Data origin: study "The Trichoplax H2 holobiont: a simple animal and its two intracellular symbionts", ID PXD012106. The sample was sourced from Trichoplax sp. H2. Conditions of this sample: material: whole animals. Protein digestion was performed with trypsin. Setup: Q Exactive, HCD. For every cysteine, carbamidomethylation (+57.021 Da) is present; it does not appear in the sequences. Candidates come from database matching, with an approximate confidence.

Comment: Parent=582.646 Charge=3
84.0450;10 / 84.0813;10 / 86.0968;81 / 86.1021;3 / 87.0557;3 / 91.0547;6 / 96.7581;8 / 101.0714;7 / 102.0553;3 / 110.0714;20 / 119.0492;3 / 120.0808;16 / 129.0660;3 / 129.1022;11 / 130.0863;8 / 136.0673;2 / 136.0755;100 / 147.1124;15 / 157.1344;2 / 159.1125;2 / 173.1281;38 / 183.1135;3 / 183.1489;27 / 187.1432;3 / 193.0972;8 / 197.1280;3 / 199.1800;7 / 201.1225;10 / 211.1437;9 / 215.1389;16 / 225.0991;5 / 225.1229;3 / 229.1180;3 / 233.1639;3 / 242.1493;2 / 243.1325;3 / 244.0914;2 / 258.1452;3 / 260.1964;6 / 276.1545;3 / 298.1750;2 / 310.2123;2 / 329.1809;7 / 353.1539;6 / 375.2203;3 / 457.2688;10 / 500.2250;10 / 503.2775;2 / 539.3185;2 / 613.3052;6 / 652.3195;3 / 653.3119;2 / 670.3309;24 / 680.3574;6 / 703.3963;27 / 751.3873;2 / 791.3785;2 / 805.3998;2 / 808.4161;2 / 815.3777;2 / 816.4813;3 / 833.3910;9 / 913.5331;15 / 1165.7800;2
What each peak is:
* 84.0450 = imm E-H2O
* 84.0813 = imm K-NH3
* 86.0968 = imm L/I
* 101.0714 = imm Q
* 102.0553 = imm E
* 110.0714 = imm H
* 120.0808 = imm F
* 129.1022 = y1-H2O
* 130.0863 = y1-NH3
* 136.0755 = imm Y
* 147.1124 = y1
* 173.1281 = int(IS-CO)
* 183.1135 = int(IS-H2O)
* 183.1489 = int(PI-CO)
* 201.1225 = int(IS)
* 211.1437 = int(PI)
* 225.0991 = b2
* 229.1180 = int(VE)
* 242.1493 = int(LQ)
* 258.1452 = y2-H2O
* 276.1545 = y2
* 298.1750 = int(PIS)
* 329.1809 = int(SLQ)
* 353.1539 = b3
* 375.2203 = y3
* 457.2688 = y8 2+
* 500.2250 = b4
* 503.2775 = y4
* 539.3185 = int(PISLQ)
* 613.3052 = b5
* 652.3195 = b6-H2O
* 653.3119 = b6-NH3
* 670.3309 = b6
* 703.3963 = y6
* 805.3998 = a7
* 815.3777 = b7-H2O
* 816.4813 = y7
* 833.3910 = b7
* 913.5331 = y8
Proposed sequence: HSQFIGYPISLQVEK [0.99]
PTMs: none
Share of listed intensity explained: 84%
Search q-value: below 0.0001
Neutral mass: 1744.916 Da
Order not fixed by the main ion series: H1-S2, S10-L11